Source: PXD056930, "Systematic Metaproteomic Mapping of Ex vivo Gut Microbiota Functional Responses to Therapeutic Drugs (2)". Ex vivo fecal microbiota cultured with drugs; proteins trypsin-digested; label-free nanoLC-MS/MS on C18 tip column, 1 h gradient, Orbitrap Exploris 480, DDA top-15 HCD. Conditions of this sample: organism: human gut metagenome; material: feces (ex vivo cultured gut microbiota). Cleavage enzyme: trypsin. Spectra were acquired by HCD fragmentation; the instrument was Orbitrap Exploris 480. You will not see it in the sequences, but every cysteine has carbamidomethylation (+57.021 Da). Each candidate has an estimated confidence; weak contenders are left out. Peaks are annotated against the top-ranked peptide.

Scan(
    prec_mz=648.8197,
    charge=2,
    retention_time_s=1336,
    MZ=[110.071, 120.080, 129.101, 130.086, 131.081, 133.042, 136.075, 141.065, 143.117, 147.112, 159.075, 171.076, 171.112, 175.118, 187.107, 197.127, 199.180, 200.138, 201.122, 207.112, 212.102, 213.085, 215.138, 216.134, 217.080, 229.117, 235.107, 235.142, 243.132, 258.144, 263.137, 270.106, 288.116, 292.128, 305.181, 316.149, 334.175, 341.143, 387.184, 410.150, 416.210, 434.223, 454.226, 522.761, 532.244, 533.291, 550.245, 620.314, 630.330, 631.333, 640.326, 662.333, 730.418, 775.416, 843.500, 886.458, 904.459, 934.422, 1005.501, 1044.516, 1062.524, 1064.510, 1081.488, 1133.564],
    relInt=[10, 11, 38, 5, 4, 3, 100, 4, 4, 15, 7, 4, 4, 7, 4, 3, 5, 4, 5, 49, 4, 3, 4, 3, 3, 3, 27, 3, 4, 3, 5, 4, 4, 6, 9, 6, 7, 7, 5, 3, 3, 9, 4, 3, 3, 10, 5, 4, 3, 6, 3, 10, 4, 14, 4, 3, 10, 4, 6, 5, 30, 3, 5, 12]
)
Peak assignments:
y1 +K	147.112
y3 +GT	305.181
y4 +E	434.223
y5 +V	533.291
y6 +E	662.333
y7 +L	775.416
y8 +E	904.459
y9 +T	1005.501
y10 +G	1062.524
y11 +A	1133.564
b2 +YA	235.107
b3 +G	292.128
y1-18	129.101
y1-17	130.086
y4-18	416.210
y10-18	1044.516
y10-18(2+)	522.761
a2	207.112
int(GT-28)	131.081
int(GT-18)	141.065
int(GT)	159.075
int(EV-28)	201.122
int(EL-28)	215.138
int(EV)	229.117
int(EL)	243.132
int(GTE-18)	270.106
int(GTE)	288.116
int(VEGT)	387.184
immonium Y	136.075
Putative IDs: {"YAGTELEVEGTK": 0.99}
Modified residues: none
Chemical formula: C56H89N13O22
Error: +0.3 ppm
Cleavages seen: 10 of 11
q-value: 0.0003
Observed mass: 1295.625 Da